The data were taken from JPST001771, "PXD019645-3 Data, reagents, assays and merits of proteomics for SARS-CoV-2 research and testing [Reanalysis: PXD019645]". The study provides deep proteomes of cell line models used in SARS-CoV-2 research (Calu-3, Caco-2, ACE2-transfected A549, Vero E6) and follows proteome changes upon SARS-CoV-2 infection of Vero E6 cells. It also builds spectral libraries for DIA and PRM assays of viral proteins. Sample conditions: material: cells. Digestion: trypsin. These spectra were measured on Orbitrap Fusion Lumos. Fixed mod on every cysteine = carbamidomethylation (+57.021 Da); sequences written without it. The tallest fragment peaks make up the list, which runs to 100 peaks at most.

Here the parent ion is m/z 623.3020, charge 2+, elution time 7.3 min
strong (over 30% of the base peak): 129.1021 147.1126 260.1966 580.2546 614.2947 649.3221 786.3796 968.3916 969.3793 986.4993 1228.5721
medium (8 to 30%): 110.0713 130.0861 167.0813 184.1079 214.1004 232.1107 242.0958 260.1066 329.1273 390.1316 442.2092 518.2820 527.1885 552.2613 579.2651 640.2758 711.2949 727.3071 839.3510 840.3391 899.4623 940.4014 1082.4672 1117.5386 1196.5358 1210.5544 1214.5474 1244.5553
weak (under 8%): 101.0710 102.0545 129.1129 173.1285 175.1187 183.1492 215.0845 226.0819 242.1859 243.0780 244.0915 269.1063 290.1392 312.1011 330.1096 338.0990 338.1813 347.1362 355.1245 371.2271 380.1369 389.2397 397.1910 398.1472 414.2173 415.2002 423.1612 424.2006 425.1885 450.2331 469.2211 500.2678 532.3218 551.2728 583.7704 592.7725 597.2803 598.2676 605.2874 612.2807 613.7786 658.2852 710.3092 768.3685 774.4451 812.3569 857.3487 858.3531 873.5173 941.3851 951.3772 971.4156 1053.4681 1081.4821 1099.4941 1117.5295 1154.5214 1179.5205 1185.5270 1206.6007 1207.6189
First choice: QMSIHMEELK, probability 99%
Mods: none | Molecular formula: C52H88N14O17S2 | Calculated monoisotopic mass: 1244.5893 Da | Mass error: +0.1 ppm | Explained intensity: 66% | Stretches of unproven order: none
Fragment matches: 101.0710 is a1, 102.0545 is immonium E, 110.0713 is immonium H, 129.1021 is y1-H2O, 130.0861 is y1-NH3, 147.1126 is y1, 232.1107 is a2, 242.0958 is b2-H2O, 242.1859 is y2-H2O, 243.0780 is b2-NH3, 260.1066 is b2, 260.1966 is y2, 269.1063 is HM internal, 290.1392 is b5-H2O^2, 329.1273 is b3-H2O, 330.1096 is b3-NH3, 338.1813 is SIH internal, 347.1362 is b3, 371.2271 is y3-H2O, 380.1369 is HME-H2O internal, 389.2397 is y3, 390.1316 is MEE internal, 398.1472 is HME internal, 442.2092 is b4-H2O, 450.2331 is y7^2, 469.2211 is MSIH internal, 500.2678 is y4-H2O, 518.2820 is y4, 527.1885 is HMEE internal, 579.2651 is b5-H2O, 580.2546 is b5-NH3, 597.2803 is b5, 614.2947 is precursor-H2O^2, 649.3221 is y5, 710.3092 is b6-H2O, 711.2949 is b6-NH3, 768.3685 is y6-H2O, 786.3796 is y6, 839.3510 is b7-H2O, 840.3391 is b7-NH3, 899.4623 is y7, 968.3916 is b8-H2O, 969.3793 is b8-NH3, 986.4993 is y8, 1081.4821 is b9-H2O, 1082.4672 is b9-NH3, 1099.4941 is b9, 1117.5386 is y9